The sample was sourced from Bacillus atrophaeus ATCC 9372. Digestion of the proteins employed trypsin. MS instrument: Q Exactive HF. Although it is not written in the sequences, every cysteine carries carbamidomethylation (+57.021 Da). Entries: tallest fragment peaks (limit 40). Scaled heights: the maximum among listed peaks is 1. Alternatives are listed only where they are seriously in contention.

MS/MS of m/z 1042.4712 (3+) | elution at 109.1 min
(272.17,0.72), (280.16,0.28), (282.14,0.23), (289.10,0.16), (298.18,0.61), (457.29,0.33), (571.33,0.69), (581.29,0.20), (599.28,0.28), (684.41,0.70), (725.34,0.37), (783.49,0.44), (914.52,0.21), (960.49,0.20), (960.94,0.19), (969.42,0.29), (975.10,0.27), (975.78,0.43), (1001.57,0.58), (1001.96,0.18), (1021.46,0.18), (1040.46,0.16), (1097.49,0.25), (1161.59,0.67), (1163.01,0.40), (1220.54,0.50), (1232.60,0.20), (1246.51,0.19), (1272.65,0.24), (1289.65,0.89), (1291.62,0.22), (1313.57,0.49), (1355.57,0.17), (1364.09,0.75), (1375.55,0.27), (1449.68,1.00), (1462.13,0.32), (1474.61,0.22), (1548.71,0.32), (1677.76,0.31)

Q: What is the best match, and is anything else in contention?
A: TTPVTWDMNCLEEVCGACSMVINGKPR
Assignment confidence: 99%
Runners-up: -

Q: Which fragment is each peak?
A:
| m/z | ion |
|---|---|
| 272.17 | y2 |
| 280.16 | internal TPV-H2O |
| 282.14 | b3-H2O |
| 289.10 | internal CGA |
| 298.18 | internal TPV |
| 457.29 | y4 |
| 571.33 | y5 |
| 581.29 | y10^2 |
| 599.28 | internal PVTWD |
| 684.41 | y6 |
| 725.34 | y13^2 |
| 783.49 | y7 |
| 914.52 | y8 |
| 975.10 | y25^3 |
| 1001.57 | y9 |
| 1040.46 | y18^2 |
| 1097.49 | y19^2 |
| 1161.59 | y10 |
| 1163.01 | y20^2 |
| 1220.54 | y21^2 |
| 1232.60 | y11 |
| 1289.65 | y12 |
| 1313.57 | y22^2 |
| 1355.57 | y23-NH3^2 |
| 1364.09 | y23^2 |
| 1449.68 | y13 |
| 1462.13 | y25^2 |
| 1677.76 | y15 |